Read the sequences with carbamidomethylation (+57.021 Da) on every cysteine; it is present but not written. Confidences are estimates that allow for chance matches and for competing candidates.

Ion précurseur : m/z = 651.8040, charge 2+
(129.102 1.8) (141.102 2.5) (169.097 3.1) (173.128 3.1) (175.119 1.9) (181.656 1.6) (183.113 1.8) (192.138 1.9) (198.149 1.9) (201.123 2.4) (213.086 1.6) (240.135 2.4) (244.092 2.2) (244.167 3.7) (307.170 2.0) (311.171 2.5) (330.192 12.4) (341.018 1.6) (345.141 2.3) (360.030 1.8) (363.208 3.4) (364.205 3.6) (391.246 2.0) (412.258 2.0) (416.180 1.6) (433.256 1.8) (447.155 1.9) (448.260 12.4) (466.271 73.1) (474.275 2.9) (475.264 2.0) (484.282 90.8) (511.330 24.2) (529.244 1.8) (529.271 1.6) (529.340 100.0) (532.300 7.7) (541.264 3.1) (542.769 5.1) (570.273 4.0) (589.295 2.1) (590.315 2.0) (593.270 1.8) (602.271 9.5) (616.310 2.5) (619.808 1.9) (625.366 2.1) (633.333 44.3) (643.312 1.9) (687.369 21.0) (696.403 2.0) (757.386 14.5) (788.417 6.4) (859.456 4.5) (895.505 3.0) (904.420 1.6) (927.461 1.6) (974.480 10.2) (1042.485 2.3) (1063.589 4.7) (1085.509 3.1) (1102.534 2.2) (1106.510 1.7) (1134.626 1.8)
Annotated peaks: 175.12 -> y1 | 589.30 -> y5 | 757.39 -> y7 | 904.42 -> y8 | 602.27 -> y11^2 | 643.31 -> y6-17 | 927.46 -> y9-64 | 1042.49 -> y10-64 | 570.27 -> y11-64^2 | 593.27 -> y11-18^2 | 619.81 -> parent-64^2
Top candidate: VPDSM(ox)PADAVER
Chance of being right: 0.90
Calculated mass: 1301.5922 Da; Precursor error: +1.0 ppm; Explained intensity: 8%; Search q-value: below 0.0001; Source protein: Possible muconolactone isomerase (Rv0316, O07243); Location: 11-22; Protein's organism: Mycobacterium tuberculosis; Observed mass: 1301.593 Da; Residues whose order the peaks leave open: P2-S4, P6-A7, D8-E11

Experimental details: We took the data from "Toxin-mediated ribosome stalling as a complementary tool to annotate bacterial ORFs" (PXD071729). The origin of the sample is Mycobacterium tuberculosis H37Rv. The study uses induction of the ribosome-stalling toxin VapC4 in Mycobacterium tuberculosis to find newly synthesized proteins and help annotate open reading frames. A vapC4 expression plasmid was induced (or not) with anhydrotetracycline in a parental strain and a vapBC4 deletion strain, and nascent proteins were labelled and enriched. The digesting enzyme was trypsin. The instrument was Orbitrap Eclipse.